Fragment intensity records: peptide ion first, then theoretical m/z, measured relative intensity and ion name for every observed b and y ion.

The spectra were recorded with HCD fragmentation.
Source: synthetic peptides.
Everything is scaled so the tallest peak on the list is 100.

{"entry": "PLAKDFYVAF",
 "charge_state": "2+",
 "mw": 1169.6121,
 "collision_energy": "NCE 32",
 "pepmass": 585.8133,
 "mz_values": [166.086, 211.144, 237.123, 282.181, 336.192, 336.689, 410.276, 418.221, 467.755, 503.274, 525.303, 672.372, 835.435, 934.503, 960.483, 1005.540, 1073.567],
 "intensity_values": [100, 17, 59, 11, 2, 1, 10, 13, 7, 2, 10, 15, 46, 31, 6, 9, 2],
 "annotation": ["y1", "b2", "y2", "b3", "y3", "b6^2+", "b4", "b7^2+", "b8^2+", "b9^2+", "b5", "b6", "b7", "b8", "y8", "b9", "y9"]}

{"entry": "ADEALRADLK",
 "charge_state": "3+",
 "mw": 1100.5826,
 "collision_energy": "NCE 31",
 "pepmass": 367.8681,
 "mz_values": [147.113, 187.071, 260.197, 316.114, 358.227, 393.745, 446.261, 458.267, 515.780, 602.362, 656.336, 715.446, 786.483],
 "intensity_values": [63, 24, 100, 9, 4, 11, 2, 15, 29, 5, 66, 9, 15],
 "annotation": ["y1", "b2", "y2", "b3", "y6^2+", "y7^2+", "y4", "y8^2+", "y9^2+", "y5", "b6", "y6", "y7"]}

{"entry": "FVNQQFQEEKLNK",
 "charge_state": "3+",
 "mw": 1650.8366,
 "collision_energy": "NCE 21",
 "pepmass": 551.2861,
 "mz_values": [247.144, 518.277, 582.306, 646.336, 703.357, 752.891],
 "intensity_values": [19, 4, 4, 6, 100, 8],
 "annotation": ["b2", "y8^2+", "y9^2+", "y10^2+", "y11^2+", "y12^2+"]}

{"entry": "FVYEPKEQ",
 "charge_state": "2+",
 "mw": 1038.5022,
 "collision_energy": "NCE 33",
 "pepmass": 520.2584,
 "mz_values": [147.076, 247.144, 404.214, 410.207, 501.267, 630.309, 793.373, 892.441],
 "intensity_values": [1, 18, 4, 2, 100, 8, 42, 6],
 "annotation": ["y1", "b2", "y3", "b3", "y4", "y5", "y6", "y7"]}

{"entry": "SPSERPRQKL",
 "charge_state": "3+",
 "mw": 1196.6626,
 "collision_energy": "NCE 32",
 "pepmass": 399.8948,
 "mz_values": [132.102, 185.092, 260.197, 399.259, 463.780, 507.296, 533.791, 555.823, 641.409],
 "intensity_values": [2, 4, 1, 6, 7, 100, 4, 45, 6],
 "annotation": ["y1", "b2", "y2", "y6^2+", "y7^2+", "y8^2+", "b9^2+", "y9^2+", "y5"]}

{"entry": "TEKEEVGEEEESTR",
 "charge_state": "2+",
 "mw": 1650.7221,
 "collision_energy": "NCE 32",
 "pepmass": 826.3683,
 "mz_values": [175.119, 231.098, 276.167, 359.193, 363.199, 387.187, 488.235, 492.241, 617.278, 621.284, 711.323, 716.346, 750.326, 773.368, 775.844, 879.369, 902.410, 936.391, 1035.459, 1164.501, 1293.544, 1421.639],
 "intensity_values": [7, 10, 2, 6, 9, 5, 22, 8, 16, 9, 55, 13, 14, 2, 5, 12, 3, 100, 47, 48, 52, 11],
 "annotation": ["y1", "b2", "y2", "b3", "y3", "b7^2+", "b4", "y4", "b5", "y5", "y12^2+", "b6", "y6", "b7", "y13^2+", "y7", "b8", "y8", "y9", "y10", "y11", "y12"]}

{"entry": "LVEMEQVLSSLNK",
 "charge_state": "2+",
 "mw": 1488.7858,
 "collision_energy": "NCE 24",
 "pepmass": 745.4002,
 "mz_values": [147.113, 213.160, 261.156, 342.202, 374.240, 444.761, 461.272, 473.243, 509.282, 548.304, 574.803, 602.285, 639.324, 661.388, 688.858, 730.344, 760.456, 829.412, 888.515, 942.496, 1017.557, 1029.529, 1116.561, 1148.598, 1277.641, 1343.688, 1376.709],
 "intensity_values": [8, 84, 20, 48, 8, 2, 31, 12, 2, 73, 4, 13, 17, 69, 6, 20, 35, 26, 47, 13, 53, 6, 1, 54, 100, 1, 5],
 "annotation": ["y1", "b2", "y2", "b3", "y3", "y8^2+", "y4", "b4", "y9^2+", "y5", "y10^2+", "b5", "y11^2+", "y6", "y12^2+", "b6", "y7", "b7", "y8", "b8", "y9", "b9", "b10", "y10", "y11", "b12", "y12"]}

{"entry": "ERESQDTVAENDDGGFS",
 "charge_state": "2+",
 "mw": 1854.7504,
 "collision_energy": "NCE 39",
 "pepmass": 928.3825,
 "mz_values": [106.050, 253.118, 286.151, 415.194, 502.226, 630.284, 745.311, 802.327, 846.359, 945.427, 1016.464, 1145.507, 1259.550, 1374.577, 1489.604, 1603.647],
 "intensity_values": [2, 22, 13, 8, 7, 14, 100, 16, 43, 30, 25, 22, 7, 9, 6, 6],
 "annotation": ["y1", "y2", "b2", "b3", "b4", "b5", "b6", "b15^2+", "b7", "b8", "b9", "b10", "b11", "b12", "b13", "b15"]}

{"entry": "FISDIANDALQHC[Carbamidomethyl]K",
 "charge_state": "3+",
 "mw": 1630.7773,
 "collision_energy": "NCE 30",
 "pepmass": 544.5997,
 "mz_values": [147.113, 261.160, 307.143, 436.208, 444.202, 493.230, 528.748, 572.261, 585.290, 642.804, 685.345, 686.320, 742.862, 756.382, 871.409, 985.452, 1056.489],
 "intensity_values": [7, 13, 13, 2, 17, 3, 24, 8, 22, 10, 10, 100, 12, 13, 14, 24, 27],
 "annotation": ["y1", "b2", "y2", "y7^2+", "y3", "y8^2+", "y9^2+", "y4", "y10^2+", "y11^2+", "y5", "y12^2+", "y13^2+", "y6", "y7", "y8", "y9"]}

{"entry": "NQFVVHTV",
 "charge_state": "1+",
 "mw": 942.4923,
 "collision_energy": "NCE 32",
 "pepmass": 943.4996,
 "mz_values": [243.109, 356.193, 390.177, 455.261, 489.246, 588.314, 725.373, 826.421],
 "intensity_values": [70, 46, 100, 12, 50, 14, 14, 13],
 "annotation": ["b2", "y3", "b3", "y4", "b4", "b5", "b6", "b7"]}

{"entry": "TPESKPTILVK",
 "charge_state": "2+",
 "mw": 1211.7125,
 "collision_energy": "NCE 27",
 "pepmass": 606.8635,
 "mz_values": [147.113, 199.108, 246.181, 328.150, 359.265, 415.182, 427.735, 443.292, 472.349, 484.277, 507.813, 533.811, 543.277, 556.340, 670.450, 741.378, 798.545, 854.462, 885.577, 967.546, 1014.619, 1066.614, 1111.672],
 "intensity_values": [29, 20, 23, 17, 8, 11, 3, 3, 1, 12, 21, 10, 20, 100, 47, 1, 10, 7, 28, 21, 20, 19, 2],
 "annotation": ["y1", "b2", "y2", "b3", "y3", "b4", "b8^2+", "y8^2+", "y4", "b9^2+", "y9^2+", "b10^2+", "b5", "y10^2+", "y6", "b7", "y7", "b8", "y8", "b9", "y9", "b10", "y10"]}

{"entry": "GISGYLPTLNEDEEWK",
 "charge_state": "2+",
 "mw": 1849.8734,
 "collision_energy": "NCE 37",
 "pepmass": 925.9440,
 "mz_values": [147.113, 171.113, 258.145, 315.166, 333.192, 462.235, 478.230, 591.277, 630.791, 706.304, 835.347, 949.390, 1062.474, 1163.521, 1260.574, 1373.658],
 "intensity_values": [26, 62, 25, 23, 64, 16, 51, 38, 10, 35, 25, 35, 25, 19, 100, 12],
 "annotation": ["y1", "b2", "b3", "b4", "y2", "y3", "b5", "y4", "y10^2+", "y5", "y6", "y7", "y8", "y9", "y10", "y11"]}

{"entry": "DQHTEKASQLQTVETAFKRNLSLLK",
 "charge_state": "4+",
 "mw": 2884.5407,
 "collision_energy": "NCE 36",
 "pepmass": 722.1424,
 "mz_values": [147.113, 187.144, 244.093, 260.197, 373.281, 381.152, 397.252, 405.691, 449.207, 460.313, 482.199, 513.236, 569.778, 595.374, 611.242, 633.807, 645.898, 710.420, 759.954, 810.478, 835.806, 843.541, 874.507, 931.049, 1038.594, 1074.113],
 "intensity_values": [100, 2, 25, 49, 11, 42, 4, 5, 6, 11, 15, 11, 17, 10, 19, 10, 31, 41, 42, 91, 7, 5, 42, 22, 10, 7],
 "annotation": ["y1", "y3^2+", "b2", "y2", "y3", "b3", "y10^3+", "b7^2+", "b8^2+", "y4", "b4", "b9^2+", "b10^2+", "y10^2+", "b5", "b11^2+", "y11^2+", "y12^2+", "y13^2+", "y14^2+", "y22^3+", "y7", "y15^2+", "y16^2+", "y18^2+", "y19^2+"]}

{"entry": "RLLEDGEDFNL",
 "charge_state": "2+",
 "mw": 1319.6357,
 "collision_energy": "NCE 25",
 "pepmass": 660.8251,
 "mz_values": [132.102, 246.145, 270.192, 383.277, 393.213, 407.209, 464.722, 508.240, 512.319, 538.256, 595.278, 627.346, 684.367, 813.410, 928.437, 1075.505, 1189.548],
 "intensity_values": [10, 39, 5, 17, 6, 4, 16, 2, 22, 8, 9, 17, 8, 35, 100, 56, 18],
 "annotation": ["y1", "y2", "b2", "b3", "y3", "b7^2+", "b8^2+", "y4", "b4", "b9^2+", "b10^2+", "b5", "b6", "b7", "b8", "b9", "b10"]}